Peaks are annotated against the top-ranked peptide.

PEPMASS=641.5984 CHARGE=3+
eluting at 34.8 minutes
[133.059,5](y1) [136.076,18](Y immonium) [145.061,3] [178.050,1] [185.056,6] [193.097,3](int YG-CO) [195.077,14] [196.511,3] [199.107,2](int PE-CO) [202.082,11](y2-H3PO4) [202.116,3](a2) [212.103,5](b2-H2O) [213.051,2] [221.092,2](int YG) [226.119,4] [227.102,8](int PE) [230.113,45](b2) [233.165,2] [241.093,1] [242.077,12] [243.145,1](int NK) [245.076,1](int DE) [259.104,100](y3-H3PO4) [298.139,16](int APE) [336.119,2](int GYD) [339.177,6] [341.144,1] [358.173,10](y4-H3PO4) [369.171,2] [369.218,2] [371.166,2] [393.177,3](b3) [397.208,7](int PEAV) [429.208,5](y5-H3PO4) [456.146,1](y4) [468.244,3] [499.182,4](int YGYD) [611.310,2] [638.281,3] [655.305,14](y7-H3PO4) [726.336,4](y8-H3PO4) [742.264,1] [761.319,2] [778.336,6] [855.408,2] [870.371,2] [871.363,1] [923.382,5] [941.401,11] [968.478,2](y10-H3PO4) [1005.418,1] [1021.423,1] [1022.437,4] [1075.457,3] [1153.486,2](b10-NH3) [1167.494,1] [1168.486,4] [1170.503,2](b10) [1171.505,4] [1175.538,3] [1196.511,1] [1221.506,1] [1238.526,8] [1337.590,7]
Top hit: TQYGYDENKAPEAVGS[Phospho]N
Posterior probability: 0.95
Chemical formula: C78H116N21O34P; Share of listed intensity explained: 67%; Source protein: ACB domain-containing protein (SMACR_01001, A0A8S8ZKQ8); Protein positions: 85-101; Species: Sordaria macrospora; Stretches of unproven order: T1-Q2, G4-A10, P11-A13, V14-S16

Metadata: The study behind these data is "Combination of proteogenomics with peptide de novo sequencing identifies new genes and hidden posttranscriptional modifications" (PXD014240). Organism(s): Sordaria macrospora. Sample details: strain: R19027 (wild type); genotype: wild type; genome: PRJNA391581; material: mycelium; time: 7 days; medium: BMM liquid medium; method: trypsin digestion, pH 8. Enzyme: trypsin.